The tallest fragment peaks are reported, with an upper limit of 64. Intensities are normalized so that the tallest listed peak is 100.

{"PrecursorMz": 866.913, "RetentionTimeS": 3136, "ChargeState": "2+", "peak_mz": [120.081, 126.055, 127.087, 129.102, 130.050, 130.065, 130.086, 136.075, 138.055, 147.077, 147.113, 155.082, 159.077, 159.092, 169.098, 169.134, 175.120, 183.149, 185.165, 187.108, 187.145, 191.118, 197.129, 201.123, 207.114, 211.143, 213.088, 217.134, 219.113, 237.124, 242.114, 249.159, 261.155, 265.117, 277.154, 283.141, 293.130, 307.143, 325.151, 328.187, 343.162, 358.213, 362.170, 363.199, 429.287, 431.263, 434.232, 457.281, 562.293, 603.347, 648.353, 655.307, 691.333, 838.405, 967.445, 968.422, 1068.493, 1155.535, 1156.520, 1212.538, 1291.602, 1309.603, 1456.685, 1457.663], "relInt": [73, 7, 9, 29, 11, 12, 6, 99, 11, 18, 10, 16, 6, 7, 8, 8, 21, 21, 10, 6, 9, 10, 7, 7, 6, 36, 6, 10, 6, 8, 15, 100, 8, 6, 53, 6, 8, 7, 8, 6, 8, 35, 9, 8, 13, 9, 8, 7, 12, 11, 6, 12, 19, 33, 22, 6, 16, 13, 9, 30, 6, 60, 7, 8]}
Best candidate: IYFPGSTEFEQASTR [almost certain]
Chemical formula: C78H113N19O26 | Bonds covered: 13 of 14 | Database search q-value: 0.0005 | Observed mass: 1731.811 Da | Stretches of unproven order: I1-Y2
Annotation: 120.081: F immonium, 127.087: int PG-28, 136.075: Y immonium, 155.082: int PG, 159.077: int AS, 175.120: y1, 242.114: int PGS, 249.159: a2, 277.154: b2, 343.162: int PGST, 363.199: y3, 434.232: y4, 562.293: y5, 655.307: y12^2, 691.333: y6, 838.405: y7, 967.445: y8, 1068.493: y9, 1155.535: y10, 1212.538: y11, 1291.602: y12-18, 1309.603: y12, 1456.685: y13, 1457.663: b13

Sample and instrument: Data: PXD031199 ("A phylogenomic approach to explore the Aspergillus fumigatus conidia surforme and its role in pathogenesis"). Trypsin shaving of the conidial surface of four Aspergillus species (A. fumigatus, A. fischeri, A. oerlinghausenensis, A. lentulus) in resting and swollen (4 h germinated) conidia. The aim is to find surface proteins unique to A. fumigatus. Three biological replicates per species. Sample details: material: conidial surface peptides (trypsin shaving); medium: potato dextrose agar. Proteins were subjected to digestion with trypsin. MS instrument: Q Exactive HF.